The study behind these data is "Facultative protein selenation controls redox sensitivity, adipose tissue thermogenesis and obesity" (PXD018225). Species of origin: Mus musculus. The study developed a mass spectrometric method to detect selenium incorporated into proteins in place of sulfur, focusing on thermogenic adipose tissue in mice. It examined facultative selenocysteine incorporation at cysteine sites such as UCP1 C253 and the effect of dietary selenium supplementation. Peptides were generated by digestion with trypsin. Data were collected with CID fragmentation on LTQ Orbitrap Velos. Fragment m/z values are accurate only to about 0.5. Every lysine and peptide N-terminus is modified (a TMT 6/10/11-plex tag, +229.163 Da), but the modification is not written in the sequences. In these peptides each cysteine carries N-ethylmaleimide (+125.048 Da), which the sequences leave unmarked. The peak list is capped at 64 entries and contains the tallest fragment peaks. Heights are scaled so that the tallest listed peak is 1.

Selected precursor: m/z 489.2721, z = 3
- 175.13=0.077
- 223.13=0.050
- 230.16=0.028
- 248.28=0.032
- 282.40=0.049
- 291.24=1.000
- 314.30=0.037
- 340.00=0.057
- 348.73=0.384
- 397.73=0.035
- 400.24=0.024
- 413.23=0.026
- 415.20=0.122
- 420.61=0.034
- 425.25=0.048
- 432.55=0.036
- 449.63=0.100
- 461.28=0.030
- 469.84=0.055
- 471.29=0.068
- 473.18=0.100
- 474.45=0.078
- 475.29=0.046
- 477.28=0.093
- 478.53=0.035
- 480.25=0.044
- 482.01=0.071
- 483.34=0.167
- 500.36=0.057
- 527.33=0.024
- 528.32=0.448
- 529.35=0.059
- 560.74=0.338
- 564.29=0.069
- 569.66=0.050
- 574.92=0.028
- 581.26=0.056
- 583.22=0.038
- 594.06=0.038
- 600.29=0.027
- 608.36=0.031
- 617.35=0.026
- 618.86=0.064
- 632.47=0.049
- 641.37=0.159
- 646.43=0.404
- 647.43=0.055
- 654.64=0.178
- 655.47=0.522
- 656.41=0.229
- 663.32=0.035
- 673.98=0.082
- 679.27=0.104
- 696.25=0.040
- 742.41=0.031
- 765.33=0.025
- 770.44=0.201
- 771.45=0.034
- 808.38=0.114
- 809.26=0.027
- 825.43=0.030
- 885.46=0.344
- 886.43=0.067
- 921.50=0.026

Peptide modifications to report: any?
The answer is no.

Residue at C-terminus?
It is arginine (R).

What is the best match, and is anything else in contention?
ANILEDSYRR
Assignment confidence: 99%

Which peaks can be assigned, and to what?
y1 at 175.13, y4^2 at 291.24, y5^2 at 348.73, y6^2 at 413.23, b2 at 415.20, y7^2 at 469.84, y3-NH3 at 477.28, p-H2O^3 at 483.34, a3 at 500.36, b3 at 528.32, b3 13C at 529.35, y4-NH3 at 564.29, y4 at 581.26, b4 at 641.37, b9^2 at 646.43, y5-NH3 at 679.27, y5 at 696.25, b5 at 770.44, b5 13C at 771.45, y6-NH3 at 808.38, y6-NH3 13C at 809.26, y6 at 825.43, b6 at 885.46, b6 13C at 886.43

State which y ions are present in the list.
y1, y4, y5, y6 and y7.

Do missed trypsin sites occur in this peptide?
1 in total, after R9.

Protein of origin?
E3 ubiquitin-protein ligase NEDD4 (Nedd4, P46935), residues 537 to 546.